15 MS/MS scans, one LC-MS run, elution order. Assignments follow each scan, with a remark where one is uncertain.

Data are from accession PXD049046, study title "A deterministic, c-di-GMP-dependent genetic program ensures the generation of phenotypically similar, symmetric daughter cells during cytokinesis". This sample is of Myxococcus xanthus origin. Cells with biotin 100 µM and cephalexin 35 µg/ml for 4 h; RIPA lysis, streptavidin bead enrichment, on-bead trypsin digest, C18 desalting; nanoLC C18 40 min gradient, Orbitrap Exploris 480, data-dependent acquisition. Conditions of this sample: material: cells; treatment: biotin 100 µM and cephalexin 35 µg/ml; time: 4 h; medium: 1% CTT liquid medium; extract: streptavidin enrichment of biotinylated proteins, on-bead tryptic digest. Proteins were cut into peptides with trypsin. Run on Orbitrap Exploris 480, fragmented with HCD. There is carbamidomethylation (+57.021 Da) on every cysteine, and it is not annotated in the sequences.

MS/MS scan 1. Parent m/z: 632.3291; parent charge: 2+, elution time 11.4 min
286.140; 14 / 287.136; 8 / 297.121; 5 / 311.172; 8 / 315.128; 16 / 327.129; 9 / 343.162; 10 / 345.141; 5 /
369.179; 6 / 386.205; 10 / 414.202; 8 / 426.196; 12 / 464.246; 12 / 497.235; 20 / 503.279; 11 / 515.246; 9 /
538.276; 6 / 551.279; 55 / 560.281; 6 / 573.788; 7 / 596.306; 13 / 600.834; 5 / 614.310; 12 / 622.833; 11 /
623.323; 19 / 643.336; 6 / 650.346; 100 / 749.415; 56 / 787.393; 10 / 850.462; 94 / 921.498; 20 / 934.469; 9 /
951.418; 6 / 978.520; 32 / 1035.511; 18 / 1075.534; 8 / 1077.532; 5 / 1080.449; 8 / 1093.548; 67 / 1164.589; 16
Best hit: VADGARRYEAR
Confidence: 98%
Matched intensity: 43% | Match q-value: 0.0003 | Protein: Autotransporter (MXAN_7125, Q1CWI5) | Taxon: Myxococcus xanthus | Neutral mass: 1262.644 Da
Explained peaks: 286.14 b3, 315.13 ADGA internal, 343.16 b4, 386.21 a5, 414.20 b5, 538.28 y9-H2O^2, 573.79 y10-H2O^2, 623.32 prec-H2O^2, 850.46 y6, 921.50 y7, 978.52 y8, 1075.53 y9-H2O, 1093.55 y9, 1164.59 y10

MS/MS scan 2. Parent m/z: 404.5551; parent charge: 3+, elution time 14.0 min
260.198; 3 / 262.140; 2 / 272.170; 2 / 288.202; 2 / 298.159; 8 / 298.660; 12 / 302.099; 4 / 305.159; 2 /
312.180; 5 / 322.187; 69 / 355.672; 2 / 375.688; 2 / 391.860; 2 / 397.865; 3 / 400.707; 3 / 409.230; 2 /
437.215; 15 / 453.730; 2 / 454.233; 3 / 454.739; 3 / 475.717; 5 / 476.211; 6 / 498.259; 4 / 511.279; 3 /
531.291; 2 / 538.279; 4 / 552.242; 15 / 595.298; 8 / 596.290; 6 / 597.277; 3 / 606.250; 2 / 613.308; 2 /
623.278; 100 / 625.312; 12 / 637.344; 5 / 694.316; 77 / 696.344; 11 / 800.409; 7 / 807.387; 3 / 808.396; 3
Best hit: AQVLYVEHPR
Confidence: 90%
Matched intensity: 6% | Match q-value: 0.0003 | Protein: DUF4139 domain-containing protein (MXAN_0657, Q1DEJ8) | Taxon: Myxococcus xanthus | Neutral mass: 1210.643 Da
Explained peaks: 272.17 y2, 400.71 y6^2, 409.23 y3, 538.28 y4, 637.34 y5, 800.41 y6
Probably co-isolated: LAADDFR, 2+, precursor 404.20. Ions: 322.19 y2, 437.22 y3, 552.24 y4, 623.28 y5, 694.32 y6

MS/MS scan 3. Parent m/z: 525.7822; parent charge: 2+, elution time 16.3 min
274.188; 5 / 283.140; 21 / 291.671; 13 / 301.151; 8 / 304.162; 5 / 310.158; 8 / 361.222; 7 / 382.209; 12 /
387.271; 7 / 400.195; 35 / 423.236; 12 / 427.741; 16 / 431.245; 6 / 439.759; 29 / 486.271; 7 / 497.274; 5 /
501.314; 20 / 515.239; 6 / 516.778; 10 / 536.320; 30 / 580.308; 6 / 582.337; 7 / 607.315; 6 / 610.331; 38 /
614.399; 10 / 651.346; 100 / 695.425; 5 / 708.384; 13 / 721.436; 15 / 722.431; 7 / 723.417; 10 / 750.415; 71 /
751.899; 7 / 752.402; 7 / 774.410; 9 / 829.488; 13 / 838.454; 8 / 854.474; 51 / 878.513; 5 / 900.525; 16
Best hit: GDKVDITFR
Confidence: 99%
Matched intensity: 46% | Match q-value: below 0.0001 | Neutral mass: 1049.550 Da
Explained peaks: 283.14 b3-H2O, 301.15 b3, 382.21 b4-H2O, 423.24 y3, 431.25 y7-NH3^2, 439.76 y7^2, 497.27 y8^2, 516.78 prec-H2O^2, 536.32 y4, 651.35 y5, 750.42 y6, 878.51 y7

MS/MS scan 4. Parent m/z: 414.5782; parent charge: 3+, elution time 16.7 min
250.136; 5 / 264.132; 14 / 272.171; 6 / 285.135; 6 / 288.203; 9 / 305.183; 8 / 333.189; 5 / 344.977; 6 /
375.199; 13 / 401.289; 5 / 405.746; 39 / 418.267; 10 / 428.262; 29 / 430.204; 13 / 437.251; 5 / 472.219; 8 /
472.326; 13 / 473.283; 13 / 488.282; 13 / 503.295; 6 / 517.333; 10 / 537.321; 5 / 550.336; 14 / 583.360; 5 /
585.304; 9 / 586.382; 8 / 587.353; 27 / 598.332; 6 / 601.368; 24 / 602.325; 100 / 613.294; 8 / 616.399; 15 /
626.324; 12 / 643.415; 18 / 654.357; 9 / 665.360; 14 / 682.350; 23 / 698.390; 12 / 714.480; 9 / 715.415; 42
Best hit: GRDTPVVVLSAK
Confidence: 90%
Matched intensity: 15% | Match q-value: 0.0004 | Neutral mass: 1240.713 Da
Explained peaks: 264.13 b5^2, 305.18 y3, 418.27 y4, 430.20 b4, 517.33 y5, 598.33 a6, 616.40 y6, 626.32 b6

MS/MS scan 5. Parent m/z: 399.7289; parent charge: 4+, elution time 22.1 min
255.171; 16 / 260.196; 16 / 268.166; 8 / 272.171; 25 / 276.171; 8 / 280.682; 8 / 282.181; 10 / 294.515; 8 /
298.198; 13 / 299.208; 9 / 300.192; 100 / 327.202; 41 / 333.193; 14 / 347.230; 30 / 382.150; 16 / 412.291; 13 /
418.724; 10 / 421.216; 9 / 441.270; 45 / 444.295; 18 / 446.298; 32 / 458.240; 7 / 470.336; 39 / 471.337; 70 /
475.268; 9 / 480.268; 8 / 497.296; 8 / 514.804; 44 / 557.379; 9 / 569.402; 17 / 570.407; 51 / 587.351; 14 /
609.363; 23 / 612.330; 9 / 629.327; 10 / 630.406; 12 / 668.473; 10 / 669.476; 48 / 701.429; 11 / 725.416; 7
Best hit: KVALPSFQLDGHRK
Confidence: 90%
Matched intensity: 9% | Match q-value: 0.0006 | Neutral mass: 1594.886 Da
Explained peaks: 282.18 b3-NH3, 299.21 b3, 412.29 b4, 418.72 y7-NH3^2, 480.27 y4-NH3, 497.30 y4, 612.33 y5, 725.42 y6
Probably co-isolated: GAVVPLLK, 2+, precursor 398.77. Ions: 260.20 y2, 327.20 b4, 470.34 y4, 569.40 y5, 668.47 y6

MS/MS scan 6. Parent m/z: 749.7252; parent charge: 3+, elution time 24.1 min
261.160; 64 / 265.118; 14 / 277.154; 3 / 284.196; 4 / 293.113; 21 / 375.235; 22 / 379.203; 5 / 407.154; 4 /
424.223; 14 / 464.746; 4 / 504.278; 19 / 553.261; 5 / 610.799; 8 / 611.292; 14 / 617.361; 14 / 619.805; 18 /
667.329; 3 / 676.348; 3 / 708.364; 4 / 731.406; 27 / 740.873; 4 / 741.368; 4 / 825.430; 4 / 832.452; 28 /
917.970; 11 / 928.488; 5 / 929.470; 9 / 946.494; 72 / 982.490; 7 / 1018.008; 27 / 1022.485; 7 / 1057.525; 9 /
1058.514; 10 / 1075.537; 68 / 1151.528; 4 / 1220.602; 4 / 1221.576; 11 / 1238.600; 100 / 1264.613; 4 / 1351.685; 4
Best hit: LVAEGGAGSIKLEGGAEFADTVR
Confidence: 90%
Matched intensity: 14% | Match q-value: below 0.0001 | Protein: 3-methyl-2-oxobutanoate hydroxymethyltransferase (panB, Q1DAN9) | Taxon: Myxococcus xanthus | Neutral mass: 2246.154 Da
Explained peaks: 284.20 b3, 375.24 y3, 708.36 y6, 825.43 y16^2, 917.97 y19^2, 982.49 y20^2, 1018.01 y21^2, 1022.49 y10, 1151.53 y11, 1264.61 y12
Probably co-isolated: FLYENTNLESIR, 2+, precursor 749.88. Ions: 261.16 b2, 424.22 b3, 504.28 y4, 553.26 b4, 617.36 y5, 731.41 y6, 832.45 y7, 946.49 y8, 1075.54 y9, 1238.60 y10, 1351.69 y11

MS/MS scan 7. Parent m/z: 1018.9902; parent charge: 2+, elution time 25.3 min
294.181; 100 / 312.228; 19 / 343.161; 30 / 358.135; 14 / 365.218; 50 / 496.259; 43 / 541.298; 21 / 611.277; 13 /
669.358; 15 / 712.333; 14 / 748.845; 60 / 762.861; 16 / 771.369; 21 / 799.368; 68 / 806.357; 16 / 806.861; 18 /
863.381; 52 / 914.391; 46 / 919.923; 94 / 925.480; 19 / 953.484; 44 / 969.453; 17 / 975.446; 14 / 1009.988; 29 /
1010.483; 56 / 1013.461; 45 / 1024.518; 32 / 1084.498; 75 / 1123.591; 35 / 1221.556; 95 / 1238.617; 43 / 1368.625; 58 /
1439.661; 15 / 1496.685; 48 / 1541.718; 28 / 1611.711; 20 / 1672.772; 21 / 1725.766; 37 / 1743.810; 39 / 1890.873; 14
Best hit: VVINDGAFHAVDSSEMAFK
Confidence: 99%
Matched intensity: 97% | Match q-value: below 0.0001 | Protein: Elongation factor G 1 (fusA1, Q1D9P5) | Taxon: Myxococcus xanthus | Neutral mass: 2035.966 Da
Explained peaks: 294.18 y2, 312.23 b3, 343.16 IND internal, 358.14 NDGA internal, 365.22 y3, 496.26 y4, 541.30 b5, 611.28 y11^2, 669.36 b7, 712.33 y6, 748.85 y14^2, 771.37 b15^2, 799.37 y7, 806.36 y15^2, 806.86 y15^2 iso1, 863.38 y16^2, 914.39 y8, 919.92 y17^2, 953.48 b9, 969.45 y18^2, 1009.99 prec-H2O^2, 1010.48 prec-NH3^2, 1013.46 y9, 1024.52 b10, 1084.50 y10, 1123.59 b11, 1221.56 y11, 1238.62 b12, 1368.63 y12, 1439.66 y13, 1496.69 y14, 1541.72 b15, 1611.71 y15, 1672.77 b16, 1725.77 y16, 1743.81 b17, 1890.87 b18

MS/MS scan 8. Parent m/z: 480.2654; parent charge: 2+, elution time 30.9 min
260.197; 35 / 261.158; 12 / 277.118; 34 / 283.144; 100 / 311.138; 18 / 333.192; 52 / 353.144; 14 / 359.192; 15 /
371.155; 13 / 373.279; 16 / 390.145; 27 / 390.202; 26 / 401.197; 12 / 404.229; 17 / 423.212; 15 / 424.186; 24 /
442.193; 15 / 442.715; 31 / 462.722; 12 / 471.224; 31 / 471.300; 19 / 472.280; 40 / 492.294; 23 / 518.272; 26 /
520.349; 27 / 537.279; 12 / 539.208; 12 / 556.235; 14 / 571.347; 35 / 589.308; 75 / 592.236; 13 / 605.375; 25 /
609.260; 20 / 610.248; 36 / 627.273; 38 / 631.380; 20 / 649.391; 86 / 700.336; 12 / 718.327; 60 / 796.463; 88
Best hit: YFEFLLK
Confidence: 99%
Matched intensity: 38% | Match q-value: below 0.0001 | Neutral mass: 958.516 Da
Explained peaks: 260.20 y2, 283.14 a2, 311.14 b2, 373.28 y3, 390.20 EFL internal, 424.19 FEF internal, 520.35 y4, 631.38 y5-H2O, 649.39 y5, 700.34 b5, 796.46 y6

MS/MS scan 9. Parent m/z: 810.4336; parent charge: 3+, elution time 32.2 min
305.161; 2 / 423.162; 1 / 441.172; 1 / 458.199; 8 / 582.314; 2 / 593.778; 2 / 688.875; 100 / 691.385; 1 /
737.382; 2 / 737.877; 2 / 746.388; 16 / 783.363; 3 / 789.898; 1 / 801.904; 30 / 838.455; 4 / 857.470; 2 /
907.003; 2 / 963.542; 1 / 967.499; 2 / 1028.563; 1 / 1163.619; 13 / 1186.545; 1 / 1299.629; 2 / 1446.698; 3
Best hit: TSWELVGIRPTQAGTCIIEAVK
Confidence: 60%
Neutral mass: 2428.279 Da
Explained peaks: 857.47 y16^2, 907.00 y17^2, 963.54 y18^2

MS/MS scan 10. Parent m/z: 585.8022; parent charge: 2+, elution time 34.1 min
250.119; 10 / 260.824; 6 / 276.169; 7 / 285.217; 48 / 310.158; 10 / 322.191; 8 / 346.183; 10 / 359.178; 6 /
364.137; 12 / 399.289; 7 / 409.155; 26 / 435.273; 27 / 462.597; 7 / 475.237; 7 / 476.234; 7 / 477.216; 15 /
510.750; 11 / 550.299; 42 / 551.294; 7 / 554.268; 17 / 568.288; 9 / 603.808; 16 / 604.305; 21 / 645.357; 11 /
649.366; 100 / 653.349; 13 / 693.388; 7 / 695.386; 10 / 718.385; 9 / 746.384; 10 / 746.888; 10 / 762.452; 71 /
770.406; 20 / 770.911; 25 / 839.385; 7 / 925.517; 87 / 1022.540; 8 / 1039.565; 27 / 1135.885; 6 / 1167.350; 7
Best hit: MNYIVDLFR
Confidence: 99%
Matched intensity: 52% | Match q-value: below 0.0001 | Neutral mass: 1169.590 Da
Explained peaks: 322.19 y2, 409.16 b3, 435.27 y3, 550.30 y4, 649.37 y5, 762.45 y6, 925.52 y7, 1022.54 y8-NH3, 1039.57 y8

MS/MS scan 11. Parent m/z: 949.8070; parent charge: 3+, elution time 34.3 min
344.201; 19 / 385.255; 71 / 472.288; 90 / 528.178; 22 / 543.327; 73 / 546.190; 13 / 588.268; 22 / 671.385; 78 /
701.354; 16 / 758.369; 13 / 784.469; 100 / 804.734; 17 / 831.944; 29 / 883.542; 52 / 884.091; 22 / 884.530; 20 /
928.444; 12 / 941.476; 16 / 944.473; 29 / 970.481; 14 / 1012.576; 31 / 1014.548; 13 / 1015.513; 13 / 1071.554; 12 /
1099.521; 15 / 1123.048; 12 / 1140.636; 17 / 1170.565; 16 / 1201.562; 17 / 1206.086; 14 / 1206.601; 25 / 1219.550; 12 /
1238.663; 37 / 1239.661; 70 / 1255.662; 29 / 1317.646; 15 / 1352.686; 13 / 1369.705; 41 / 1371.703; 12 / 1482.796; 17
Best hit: MLVEDLGSTNGTFLNDQEVLQASPLR
Confidence: 99%
Matched intensity: 61% | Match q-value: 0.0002 | Neutral mass: 2846.399 Da
Explained peaks: 344.20 b3, 385.26 y3, 472.29 y4, 543.33 y5, 588.27 b5, 671.39 y6, 701.35 b6, 758.37 b7, 784.47 y7, 883.54 y8, 928.44 b9-H2O, 1012.58 y9, 1099.52 b11-H2O, 1140.64 y10, 1255.66 y11, 1352.69 y12-NH3, 1369.71 y12, 1482.80 y13

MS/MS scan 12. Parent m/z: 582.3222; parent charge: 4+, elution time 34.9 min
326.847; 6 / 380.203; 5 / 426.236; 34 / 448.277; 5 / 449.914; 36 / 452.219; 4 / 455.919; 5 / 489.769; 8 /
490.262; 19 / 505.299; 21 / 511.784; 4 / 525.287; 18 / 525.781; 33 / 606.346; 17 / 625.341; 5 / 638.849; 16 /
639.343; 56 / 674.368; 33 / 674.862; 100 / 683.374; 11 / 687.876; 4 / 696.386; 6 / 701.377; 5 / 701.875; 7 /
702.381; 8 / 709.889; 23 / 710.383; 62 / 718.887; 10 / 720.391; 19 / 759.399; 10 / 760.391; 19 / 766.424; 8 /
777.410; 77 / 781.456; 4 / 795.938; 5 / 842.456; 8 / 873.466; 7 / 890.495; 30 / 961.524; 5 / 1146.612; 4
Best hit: QPAAVHALAHAINAALGNTGTTVK
Confidence: 90%
Matched intensity: 84% | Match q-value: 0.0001 | Neutral mass: 2325.260 Da
Explained peaks: 380.20 y8-H2O^2, 448.28 y4, 455.92 b14^3, 489.77 b10-H2O^2, 490.26 b10-NH3^2, 505.30 y5, 525.29 b11-H2O^2, 525.78 b11-NH3^2, 606.35 y6, 638.85 b13-H2O^2, 639.34 b13-NH3^2, 674.37 b14-H2O^2, 674.86 b14-NH3^2, 683.37 b14^2, 702.38 y7-H2O, 709.89 b15-H2O^2, 710.38 b15-NH3^2, 718.89 b15^2, 720.39 y7, 759.40 y8-H2O, 760.39 y8-NH3, 766.42 b16-H2O^2, 777.41 y8, 842.46 b9-NH3, 873.47 y9-NH3, 890.50 y9, 961.52 y10, 1146.61 y12

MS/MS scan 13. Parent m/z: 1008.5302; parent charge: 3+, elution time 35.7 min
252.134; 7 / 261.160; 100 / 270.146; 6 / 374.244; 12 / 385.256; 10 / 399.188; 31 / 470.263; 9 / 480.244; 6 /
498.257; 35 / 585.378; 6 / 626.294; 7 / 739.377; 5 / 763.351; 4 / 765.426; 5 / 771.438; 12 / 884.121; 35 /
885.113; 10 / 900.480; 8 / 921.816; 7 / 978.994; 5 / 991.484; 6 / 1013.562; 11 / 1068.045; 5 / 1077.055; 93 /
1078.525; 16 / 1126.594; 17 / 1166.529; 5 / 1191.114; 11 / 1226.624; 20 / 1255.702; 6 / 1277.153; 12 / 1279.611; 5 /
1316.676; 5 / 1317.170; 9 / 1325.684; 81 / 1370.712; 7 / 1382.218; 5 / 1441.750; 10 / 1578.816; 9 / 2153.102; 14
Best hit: FLIPTAEVPVTNYHADEILEGESLPIR
Confidence: 99%
Matched intensity: 88% | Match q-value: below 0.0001 | Protein: Serine--tRNA ligase (serS, Q1DAZ4) | Taxon: Myxococcus xanthus | Neutral mass: 3022.569 Da
Explained peaks: 252.13 PTA-H2O internal, 261.16 b2, 270.15 PTA internal, 374.24 b3, 385.26 y3, 399.19 PTAE internal, 498.26 PTAEV internal, 585.38 y5, 771.44 y7, 884.12 y24^3, 900.48 y8, 921.82 y25^3, 978.99 y17^2, 1013.56 y9, 1068.05 y19-H2O^2, 1077.06 y19^2, 1126.59 y20^2, 1191.11 y21^2, 1226.62 y22^2, 1255.70 y11, 1277.15 y23^2, 1316.68 y24-H2O^2, 1317.17 y24-NH3^2, 1325.68 y24^2, 1370.71 y12, 1382.22 y25^2, 1441.75 y13, 1578.82 y14, 2153.10 y19

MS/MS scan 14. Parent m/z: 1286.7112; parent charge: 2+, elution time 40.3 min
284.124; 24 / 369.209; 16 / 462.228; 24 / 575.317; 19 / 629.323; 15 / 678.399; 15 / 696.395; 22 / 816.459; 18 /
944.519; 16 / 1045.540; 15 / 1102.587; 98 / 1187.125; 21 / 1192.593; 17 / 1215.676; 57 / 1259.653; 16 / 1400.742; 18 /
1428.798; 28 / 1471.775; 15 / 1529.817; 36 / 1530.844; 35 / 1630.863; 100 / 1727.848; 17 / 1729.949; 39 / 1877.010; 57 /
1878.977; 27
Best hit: SILGPEVFVTTNVLGTQQLLEASR
Confidence: 90%
Matched intensity: 70% | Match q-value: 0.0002 | Neutral mass: 2571.408 Da
Explained peaks: 284.12 GPE internal, 462.23 y4, 575.32 y5, 696.40 b7, 816.46 y7, 944.52 y8, 1102.59 y10, 1215.68 y11, 1428.80 y13, 1529.82 y14, 1630.86 y15, 1729.95 y16, 1877.01 y17

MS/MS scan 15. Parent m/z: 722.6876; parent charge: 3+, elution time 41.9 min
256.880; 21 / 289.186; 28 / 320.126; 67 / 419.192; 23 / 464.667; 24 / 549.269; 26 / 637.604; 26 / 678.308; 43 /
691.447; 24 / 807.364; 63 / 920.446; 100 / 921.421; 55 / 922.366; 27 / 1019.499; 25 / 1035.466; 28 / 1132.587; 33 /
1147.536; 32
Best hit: DGFVMGEGAGILVLEEMEAAK
Confidence: 90%
Matched intensity: 68% | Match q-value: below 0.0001 | Neutral mass: 2165.041 Da
Explained peaks: 289.19 y3, 320.13 b3, 419.19 b4, 549.27 y5, 678.31 y6, 807.36 y7, 920.45 y8, 1019.50 y9, 1132.59 y10, 1147.54 b12